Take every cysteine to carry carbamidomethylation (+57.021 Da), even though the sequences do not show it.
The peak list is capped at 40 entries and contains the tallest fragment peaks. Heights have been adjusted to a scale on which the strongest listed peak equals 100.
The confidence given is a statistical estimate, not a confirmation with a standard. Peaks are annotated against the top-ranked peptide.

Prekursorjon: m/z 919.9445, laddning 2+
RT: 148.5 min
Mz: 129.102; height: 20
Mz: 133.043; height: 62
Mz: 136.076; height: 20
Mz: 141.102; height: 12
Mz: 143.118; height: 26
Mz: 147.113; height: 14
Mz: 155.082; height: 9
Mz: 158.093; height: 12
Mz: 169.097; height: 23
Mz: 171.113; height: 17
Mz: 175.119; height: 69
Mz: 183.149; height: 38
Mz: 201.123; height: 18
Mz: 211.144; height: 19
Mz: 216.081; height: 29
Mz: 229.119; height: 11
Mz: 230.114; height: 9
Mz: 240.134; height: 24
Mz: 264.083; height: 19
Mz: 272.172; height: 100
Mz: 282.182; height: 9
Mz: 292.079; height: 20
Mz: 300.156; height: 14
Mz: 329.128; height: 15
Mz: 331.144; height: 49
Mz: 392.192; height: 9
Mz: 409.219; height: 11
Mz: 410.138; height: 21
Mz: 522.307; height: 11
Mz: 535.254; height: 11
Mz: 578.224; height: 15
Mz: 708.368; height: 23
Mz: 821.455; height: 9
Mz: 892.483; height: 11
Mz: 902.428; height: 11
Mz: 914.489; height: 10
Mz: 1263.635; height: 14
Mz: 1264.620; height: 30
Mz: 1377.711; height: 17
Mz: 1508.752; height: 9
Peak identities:
175.119: y1
409.219: y3
522.307: y4
708.368: y6
821.455: y7
892.483: y8
1264.620: y12
1377.711: y13
1508.752: y14
171.113: b2
331.144: b3
158.093: y1-NH3
392.192: y3-NH3
143.118: a2
300.156: int(IGE)
133.043: immonium C(cam)
Proposed peptide: AVCMISN[Ammonia-loss]STAIGEIFSR, 0.70
Neutral mass: 1837.874 Da

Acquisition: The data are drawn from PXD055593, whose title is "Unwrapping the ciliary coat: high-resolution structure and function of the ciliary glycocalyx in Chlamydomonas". In terms of species, the sample is from Chlamydomonas reinhardtii. Sample conditions: strain: M32; genotype: wild type; material: isolated cilia. Proteins were proteolysed with trypsin. Spectra were recorded on Q Exactive HF using HCD fragmentation.